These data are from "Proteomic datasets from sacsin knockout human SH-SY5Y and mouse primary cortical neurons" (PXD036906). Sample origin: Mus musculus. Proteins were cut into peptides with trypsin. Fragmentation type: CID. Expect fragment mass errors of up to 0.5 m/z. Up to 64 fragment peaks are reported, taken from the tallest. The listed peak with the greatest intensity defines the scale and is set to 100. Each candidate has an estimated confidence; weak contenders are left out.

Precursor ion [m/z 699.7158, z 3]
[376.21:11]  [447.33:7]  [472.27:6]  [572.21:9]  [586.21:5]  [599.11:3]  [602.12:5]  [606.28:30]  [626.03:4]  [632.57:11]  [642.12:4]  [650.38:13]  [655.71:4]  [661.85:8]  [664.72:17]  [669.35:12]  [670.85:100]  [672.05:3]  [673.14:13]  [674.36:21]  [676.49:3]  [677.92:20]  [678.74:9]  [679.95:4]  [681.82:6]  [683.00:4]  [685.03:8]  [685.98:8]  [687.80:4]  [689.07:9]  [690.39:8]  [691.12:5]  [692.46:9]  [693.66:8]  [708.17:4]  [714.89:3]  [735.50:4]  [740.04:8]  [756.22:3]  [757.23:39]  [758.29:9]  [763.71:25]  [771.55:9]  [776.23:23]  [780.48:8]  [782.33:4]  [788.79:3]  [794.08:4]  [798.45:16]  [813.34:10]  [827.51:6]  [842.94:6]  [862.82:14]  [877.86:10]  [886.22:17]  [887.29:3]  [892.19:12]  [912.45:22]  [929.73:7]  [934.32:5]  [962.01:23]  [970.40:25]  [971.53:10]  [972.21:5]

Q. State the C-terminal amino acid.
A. R, that is, arginine.

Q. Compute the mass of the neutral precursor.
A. 2096.126 Da, which is the difference m/z − 1.00728 multiplied by 3.

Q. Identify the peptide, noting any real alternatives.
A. (tmt)-LEVADEWARPEQAVVR
Estimated probability: 0.99

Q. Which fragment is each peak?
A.
mz,ion
472.27,b2
572.21,y5
606.28,y10++
642.12,b4
650.38,b9++
670.85,y11++
757.23,b5
758.29,b5 13C
763.71,y13++ or b11++
798.45,y7
813.34,y14++
827.51,b12++
862.82,b13++
877.86,y15++
886.22,b6
887.29,b6 13C
912.45,b14++
962.01,b15++

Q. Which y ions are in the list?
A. y5, y7, y10, y11, y14 and y15.

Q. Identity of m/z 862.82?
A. At m/z 862.82: b13++, corresponding to the first 13 residues (LEVADEWARPEQA), charge 2+.